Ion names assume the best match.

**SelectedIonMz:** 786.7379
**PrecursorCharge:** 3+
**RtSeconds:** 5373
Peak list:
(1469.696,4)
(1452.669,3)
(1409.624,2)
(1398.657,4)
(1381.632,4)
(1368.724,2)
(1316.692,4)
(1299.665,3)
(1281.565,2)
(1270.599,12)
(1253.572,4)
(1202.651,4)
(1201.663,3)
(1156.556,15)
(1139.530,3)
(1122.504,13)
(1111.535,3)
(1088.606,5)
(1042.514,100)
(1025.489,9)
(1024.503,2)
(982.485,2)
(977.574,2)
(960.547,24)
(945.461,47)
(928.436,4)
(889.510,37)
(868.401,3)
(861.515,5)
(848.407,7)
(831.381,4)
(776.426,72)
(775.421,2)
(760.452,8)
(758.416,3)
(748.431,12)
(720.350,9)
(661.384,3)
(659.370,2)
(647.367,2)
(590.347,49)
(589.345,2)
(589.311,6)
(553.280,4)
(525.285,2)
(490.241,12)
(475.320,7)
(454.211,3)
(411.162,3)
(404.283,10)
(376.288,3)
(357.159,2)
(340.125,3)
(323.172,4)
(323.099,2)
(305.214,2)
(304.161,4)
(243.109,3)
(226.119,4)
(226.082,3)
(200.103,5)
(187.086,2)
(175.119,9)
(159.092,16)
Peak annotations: 159.092 imm(W); 175.119 y1; 200.103 internal-AQ; 226.119 internal-PQ; 243.109 internal-QN; 304.161 y2; 305.214 cleaved tag; 323.172 internal-PPQ; 357.159 internal-PQM; 376.288 a1; 404.283 b1; 454.211 internal-PPQM; 475.320 b2; 490.241 y3; 553.280 internal-PPQMV; 589.311 y4; 590.347 b3; 720.350 y5; 748.431 a4; 758.416 b4-H2O; 776.426 b4; 831.381 y6-NH3; 848.407 y6; 861.515 a5; 889.510 b5; 928.436 y7-NH3; 945.461 y7; 960.547 b6; 1024.503 y8-H2O; 1025.489 y8-NH3; 1042.514 y8; 1088.606 b7; 1139.530 y9-NH3; 1156.556 y9; 1202.651 b8; 1253.572 y10-NH3; 1270.599 y10; 1299.665 b9-NH3; 1316.692 b9; 1381.632 y11-NH3; 1398.657 y11; 1452.669 y12-NH3; 1469.696 y12
Potential peptides:
1) (tmtpro)-VADWLAQNNPPQMVWER (prob. 99%)
Modified residues: a TMTpro tag on the N-terminus
Chemical formula: C100[13C]7H161N27[15N]2O29S
Intensity explained: 90%
Backbone bonds with an ion: 16 of 16
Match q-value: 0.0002
Measured neutral mass: 2357.192 Da
Order not shown by the fragments: none

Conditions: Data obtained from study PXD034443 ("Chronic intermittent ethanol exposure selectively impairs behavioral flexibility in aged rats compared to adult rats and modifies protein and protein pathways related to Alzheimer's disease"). Sample origin: Rattus norvegicus. Sample conditions: material: hippocampus; time: aged (70 weeks old at start); tmt mix: ethanol gavage and water gavage rats; fraction: 9. The enzyme used for digestion was trypsin. Instrument of acquisition: Q Exactive HF.